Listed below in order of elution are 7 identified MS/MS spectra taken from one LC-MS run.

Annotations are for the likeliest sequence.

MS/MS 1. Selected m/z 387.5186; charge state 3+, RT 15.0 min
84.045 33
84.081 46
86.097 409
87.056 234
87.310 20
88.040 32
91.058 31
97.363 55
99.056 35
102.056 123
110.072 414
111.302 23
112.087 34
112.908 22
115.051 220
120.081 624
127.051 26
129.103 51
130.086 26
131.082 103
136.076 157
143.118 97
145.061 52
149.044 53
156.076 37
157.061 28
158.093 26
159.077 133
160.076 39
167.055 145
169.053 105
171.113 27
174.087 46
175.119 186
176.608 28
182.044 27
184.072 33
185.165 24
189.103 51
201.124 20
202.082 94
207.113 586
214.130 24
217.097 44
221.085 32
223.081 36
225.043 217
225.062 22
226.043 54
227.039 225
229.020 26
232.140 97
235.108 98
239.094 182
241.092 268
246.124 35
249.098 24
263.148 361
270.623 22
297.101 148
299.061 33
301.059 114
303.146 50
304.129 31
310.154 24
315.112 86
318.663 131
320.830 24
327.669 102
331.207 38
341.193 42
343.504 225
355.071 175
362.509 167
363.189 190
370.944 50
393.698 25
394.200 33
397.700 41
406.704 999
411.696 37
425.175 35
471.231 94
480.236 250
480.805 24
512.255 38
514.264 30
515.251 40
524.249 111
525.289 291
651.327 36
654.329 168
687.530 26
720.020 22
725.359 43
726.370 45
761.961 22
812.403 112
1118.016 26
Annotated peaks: {"175.119": "y1", "232.140": "y2", "331.207": "y3", "525.289": "y5", "263.148": "y5^2+", "654.329": "y6", "327.669": "y6^2+", "725.359": "y7", "363.189": "y7^2+", "812.403": "y8", "406.704": "y8^2+", "480.236": "y9^2+", "115.051": "b2", "202.082": "b3", "158.093": "y1-NH3", "214.130": "y2-H2O", "318.663": "y6-H2O^2+", "397.700": "y8-H2O^2+", "471.231": "y9-H2O^2+", "184.072": "b3-H2O", "87.056": "a2", "174.087": "a3", "127.051": "internal GS-H2O", "131.082": "internal SA-CO", "145.061": "internal GS", "159.077": "internal SA", "207.113": "internal SF-CO", "217.097": "internal SF-H2O", "235.108": "internal SF", "425.175": "internal SAEH", "84.045": "immonium E-H2O", "102.056": "immonium E", "110.072": "immonium H", "112.087": "immonium R-NH3", "120.081": "immonium F"}
Best match: GGSFSAEHGVGR
Probability: 0.99
Mods: none
Measured neutral mass: 1159.534 Da
Order not fixed by the main ion series: H8-G9

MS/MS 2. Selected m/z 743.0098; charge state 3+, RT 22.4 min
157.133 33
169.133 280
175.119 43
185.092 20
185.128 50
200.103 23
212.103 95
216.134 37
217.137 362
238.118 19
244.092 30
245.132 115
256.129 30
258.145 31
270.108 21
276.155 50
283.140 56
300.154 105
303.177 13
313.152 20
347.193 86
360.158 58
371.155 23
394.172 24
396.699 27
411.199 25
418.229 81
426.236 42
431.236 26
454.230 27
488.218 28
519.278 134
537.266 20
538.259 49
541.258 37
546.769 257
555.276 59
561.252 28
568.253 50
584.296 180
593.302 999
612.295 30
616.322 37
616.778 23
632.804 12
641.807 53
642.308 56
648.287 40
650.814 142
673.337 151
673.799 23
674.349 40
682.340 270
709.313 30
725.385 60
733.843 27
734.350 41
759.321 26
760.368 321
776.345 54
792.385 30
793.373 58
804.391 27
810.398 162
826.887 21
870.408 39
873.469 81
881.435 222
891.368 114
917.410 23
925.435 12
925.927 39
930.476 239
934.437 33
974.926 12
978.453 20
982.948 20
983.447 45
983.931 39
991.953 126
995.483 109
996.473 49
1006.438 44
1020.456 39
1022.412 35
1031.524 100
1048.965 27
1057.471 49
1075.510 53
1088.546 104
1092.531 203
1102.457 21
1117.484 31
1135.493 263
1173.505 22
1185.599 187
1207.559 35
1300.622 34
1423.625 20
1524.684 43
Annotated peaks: {"276.155": "y2", "347.193": "y3", "418.229": "y4", "519.278": "y5", "682.340": "y6", "810.398": "y7", "881.435": "y8", "995.483": "y9", "1092.531": "y10", "546.769": "y10^2+", "1207.559": "y11", "1423.625": "y13", "1524.684": "y14", "826.887": "y15^2+", "870.408": "y16^2+", "934.437": "y17^2+", "991.953": "y18^2+", "1057.471": "y19^2+", "245.132": "b2", "360.158": "b3", "488.218": "b4", "804.391": "b7", "1135.493": "b10", "568.253": "b10^2+", "616.778": "b11^2+", "673.799": "b12^2+", "709.313": "b13^2+", "258.145": "y2-H2O", "792.385": "y7-H2O", "793.373": "y7-NH3", "396.699": "y7-H2O^2+", "978.453": "y9-NH3", "1075.510": "y10-NH3", "538.259": "y10-NH3^2+", "925.435": "y17-H2O^2+", "925.927": "y17-NH3^2+", "982.948": "y18-H2O^2+", "1048.965": "y19-NH3^2+", "1117.484": "b10-H2O", "217.137": "a2", "200.103": "internal AQ", "212.103": "internal PN", "216.134": "internal SK", "244.092": "internal DQ", "283.140": "internal PNA", "411.199": "internal PNAQ", "983.447": "y18-H2O^2+ isotope"}
Best match: LMDQSKTSEDPNAQYTAAEK
Probability: 0.99
Mods: none
Measured neutral mass: 2226.008 Da
Order not fixed by the main ion series: S8-E9, E19-K20

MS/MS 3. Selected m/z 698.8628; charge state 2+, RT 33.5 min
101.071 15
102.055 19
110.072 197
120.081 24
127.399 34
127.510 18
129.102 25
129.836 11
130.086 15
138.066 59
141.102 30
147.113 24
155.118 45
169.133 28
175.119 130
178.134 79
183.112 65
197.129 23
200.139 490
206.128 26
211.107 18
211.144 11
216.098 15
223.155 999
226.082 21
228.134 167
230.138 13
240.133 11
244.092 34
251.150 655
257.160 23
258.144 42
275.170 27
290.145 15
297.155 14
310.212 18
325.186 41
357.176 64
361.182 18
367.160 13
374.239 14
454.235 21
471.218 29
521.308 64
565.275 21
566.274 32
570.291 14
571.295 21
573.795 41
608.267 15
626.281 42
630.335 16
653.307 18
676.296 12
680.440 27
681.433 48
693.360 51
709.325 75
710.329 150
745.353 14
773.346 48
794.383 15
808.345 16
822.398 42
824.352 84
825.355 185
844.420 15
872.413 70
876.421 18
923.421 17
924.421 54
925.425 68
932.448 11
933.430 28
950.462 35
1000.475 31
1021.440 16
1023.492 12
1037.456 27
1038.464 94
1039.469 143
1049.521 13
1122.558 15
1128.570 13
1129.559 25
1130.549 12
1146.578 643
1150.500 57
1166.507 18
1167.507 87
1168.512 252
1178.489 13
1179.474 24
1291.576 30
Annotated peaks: {"147.113": "y1", "275.170": "y2", "374.239": "y3", "521.308": "y4", "693.360": "y6", "822.398": "y7", "950.462": "y8", "1049.521": "y9", "1146.578": "y10", "573.795": "y10^2+", "630.335": "y11^2+", "251.150": "b2", "876.421": "b8", "1023.492": "b9", "1122.558": "b10", "129.102": "y1-H2O", "130.086": "y1-NH3", "257.160": "y2-H2O", "258.144": "y2-NH3", "932.448": "y8-H2O", "933.430": "y8-NH3", "1128.570": "y10-H2O", "1129.559": "y10-NH3", "565.275": "y10-NH3^2+", "223.155": "a2", "169.133": "internal PV-CO", "197.129": "internal PV", "200.139": "internal VQ-CO", "211.144": "internal IP", "228.134": "internal VQ", "310.212": "internal IPV", "325.186": "internal PVQ", "357.176": "internal VQE", "626.281": "internal PVQEGD", "101.071": "immonium Q", "102.055": "immonium E", "110.072": "immonium H", "120.081": "immonium F"}
Best match: HIPVQEGDFVQK
Probability: 0.99
Mods: none
Measured neutral mass: 1395.711 Da
Order not fixed by the main ion series: G7-D8

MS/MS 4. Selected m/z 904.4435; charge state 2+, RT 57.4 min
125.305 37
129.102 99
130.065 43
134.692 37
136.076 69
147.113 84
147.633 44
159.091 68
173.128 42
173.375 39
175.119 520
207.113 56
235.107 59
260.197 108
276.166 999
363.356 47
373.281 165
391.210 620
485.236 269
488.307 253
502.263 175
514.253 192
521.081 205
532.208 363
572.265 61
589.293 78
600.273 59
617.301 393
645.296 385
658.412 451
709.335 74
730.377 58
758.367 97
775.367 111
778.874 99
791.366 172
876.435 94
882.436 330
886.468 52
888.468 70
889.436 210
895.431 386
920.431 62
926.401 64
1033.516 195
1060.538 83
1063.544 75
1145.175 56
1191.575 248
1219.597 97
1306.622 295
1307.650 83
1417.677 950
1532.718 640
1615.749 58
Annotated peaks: {"175.119": "y1", "276.166": "y2", "502.263": "y4", "589.293": "y5", "775.367": "y6", "888.468": "y7", "1060.538": "y9", "1191.575": "y10", "1417.677": "y12", "709.335": "y12^2+", "235.107": "b2", "391.210": "b3", "617.301": "b5", "920.431": "b8", "1033.516": "b9", "1219.597": "b10", "1306.622": "b11", "1532.718": "b13", "485.236": "y4-NH3", "572.265": "y5-NH3", "778.874": "y13-NH3^2+", "600.273": "b5-NH3", "645.296": "b11-NH3^2+", "1615.749": "b14-H2O", "207.113": "a2", "895.431": "precursor-H2O^2+", "136.076": "immonium Y", "159.091": "immonium W"}
Best match: YARPEMTAIWSPETR
Probability: 0.99
Mods: none
Measured neutral mass: 1806.872 Da
Order not fixed by the main ion series: Y1-A2, P4-E5, T7-A8, P12-E13

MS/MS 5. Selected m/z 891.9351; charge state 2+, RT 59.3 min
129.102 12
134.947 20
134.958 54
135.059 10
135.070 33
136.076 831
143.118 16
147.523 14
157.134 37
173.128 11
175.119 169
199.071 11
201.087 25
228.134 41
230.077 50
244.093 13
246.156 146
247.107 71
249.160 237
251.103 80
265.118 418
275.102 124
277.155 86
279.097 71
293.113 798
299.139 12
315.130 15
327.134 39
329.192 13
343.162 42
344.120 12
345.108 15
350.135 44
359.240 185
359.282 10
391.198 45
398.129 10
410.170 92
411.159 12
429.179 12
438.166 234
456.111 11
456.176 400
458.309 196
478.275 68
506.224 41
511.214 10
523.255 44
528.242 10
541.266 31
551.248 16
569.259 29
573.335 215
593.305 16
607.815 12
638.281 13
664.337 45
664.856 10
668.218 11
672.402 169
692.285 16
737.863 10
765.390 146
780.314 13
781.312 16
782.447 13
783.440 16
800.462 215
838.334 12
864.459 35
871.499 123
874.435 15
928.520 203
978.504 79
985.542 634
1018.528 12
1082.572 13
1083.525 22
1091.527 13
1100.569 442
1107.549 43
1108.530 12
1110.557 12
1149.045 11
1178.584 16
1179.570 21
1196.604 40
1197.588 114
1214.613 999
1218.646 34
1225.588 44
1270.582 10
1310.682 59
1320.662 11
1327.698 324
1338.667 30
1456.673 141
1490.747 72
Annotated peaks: {"175.119": "y1", "246.156": "y2", "359.240": "y3", "458.309": "y4", "573.335": "y5", "672.402": "y6", "800.462": "y7", "871.499": "y8", "928.520": "y9", "985.542": "y10", "1100.569": "y11", "1214.613": "y12", "607.815": "y12^2+", "1327.698": "y13", "1490.747": "y14", "293.113": "b2", "456.176": "b3", "569.259": "b4", "782.447": "y7-H2O", "783.440": "y7-NH3", "1196.604": "y12-H2O", "1197.588": "y12-NH3", "275.102": "b2-H2O", "438.166": "b3-H2O", "551.248": "b4-H2O", "780.314": "b6-H2O", "265.118": "a2", "541.266": "a4", "228.134": "internal IN", "230.077": "internal ND", "249.160": "internal YI-CO", "277.155": "internal YI", "299.139": "internal YY-CO", "327.134": "internal YY", "343.162": "internal IND", "344.120": "internal NDGG", "391.198": "internal YIN", "506.224": "internal YIND", "136.076": "immonium Y"}
Best match: EYYINDGGAQVDVLAR
Probability: 0.99
Mods: none
Measured neutral mass: 1781.856 Da
Order not fixed by the main ion series: E1-Y2

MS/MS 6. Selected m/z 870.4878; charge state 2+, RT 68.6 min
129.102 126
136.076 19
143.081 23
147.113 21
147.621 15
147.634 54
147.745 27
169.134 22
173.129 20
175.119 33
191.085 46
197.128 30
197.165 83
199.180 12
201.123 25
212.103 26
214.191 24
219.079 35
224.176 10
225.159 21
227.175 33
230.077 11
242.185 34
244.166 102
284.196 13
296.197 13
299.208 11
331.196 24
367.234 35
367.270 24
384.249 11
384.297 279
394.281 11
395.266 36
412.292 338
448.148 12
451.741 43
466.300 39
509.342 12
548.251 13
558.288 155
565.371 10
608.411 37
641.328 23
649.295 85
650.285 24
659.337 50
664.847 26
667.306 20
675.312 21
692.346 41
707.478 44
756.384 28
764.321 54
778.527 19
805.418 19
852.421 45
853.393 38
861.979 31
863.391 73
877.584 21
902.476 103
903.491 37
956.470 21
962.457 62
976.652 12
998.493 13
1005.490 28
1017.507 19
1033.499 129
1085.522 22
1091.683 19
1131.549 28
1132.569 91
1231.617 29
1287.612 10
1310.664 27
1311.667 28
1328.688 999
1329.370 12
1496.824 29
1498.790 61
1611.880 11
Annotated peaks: {"147.113": "y1", "244.166": "y2", "331.196": "y3", "548.251": "y5", "649.295": "y6", "764.321": "y7", "863.391": "y8", "962.457": "y9", "1033.499": "y10", "1132.569": "y11", "1231.617": "y12", "1328.688": "y13", "664.847": "y13^2+", "1498.790": "y15", "1611.880": "y16", "242.185": "b2", "299.208": "b3", "412.292": "b4", "509.342": "b5", "608.411": "b6", "707.478": "b7", "778.527": "b8", "877.584": "b9", "976.652": "b10", "1091.683": "b11", "1496.824": "b15", "129.102": "y1-H2O", "1310.664": "y13-H2O", "1311.667": "y13-NH3", "224.176": "b2-H2O", "225.159": "b2-NH3", "394.281": "b4-H2O", "395.266": "b4-NH3", "214.191": "a2", "384.297": "a4", "861.979": "precursor-NH3^2+", "169.134": "internal PV-CO", "197.128": "internal PV", "284.196": "internal LGI", "296.197": "internal PVV", "367.234": "internal GIPV", "466.300": "internal PVVAV", "565.371": "internal PVVAVV"}
Best match: KLGIPVVAVVDTNCSPK
Probability: 0.90
Measured neutral mass: 1738.961 Da

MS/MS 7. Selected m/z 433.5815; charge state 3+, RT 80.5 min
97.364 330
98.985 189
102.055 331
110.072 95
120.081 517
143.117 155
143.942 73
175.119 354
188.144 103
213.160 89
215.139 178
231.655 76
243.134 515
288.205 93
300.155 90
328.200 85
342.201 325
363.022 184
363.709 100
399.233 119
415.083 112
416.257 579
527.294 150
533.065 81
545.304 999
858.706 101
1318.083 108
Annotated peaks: {"175.119": "y1", "288.205": "y2", "416.257": "y3", "545.304": "y4", "243.134": "b2", "342.201": "b3", "399.233": "y3-NH3", "527.294": "y4-H2O", "215.139": "a2", "213.160": "internal VL", "300.155": "internal LEG", "102.055": "immonium E"}
Best match: LEVLEGLEQLR
Probability: 0.99
Mods: none
Measured neutral mass: 1297.723 Da
Order not fixed by the main ion series: L1-E2, L4-L7

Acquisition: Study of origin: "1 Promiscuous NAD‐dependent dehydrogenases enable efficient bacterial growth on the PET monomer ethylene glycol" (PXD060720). The sample comes from Paracoccus denitrificans SD1. Recorded for this sample: material: cells. Digestion of the proteins employed trypsin. Data were collected with HCD fragmentation on Orbitrap Exploris 480.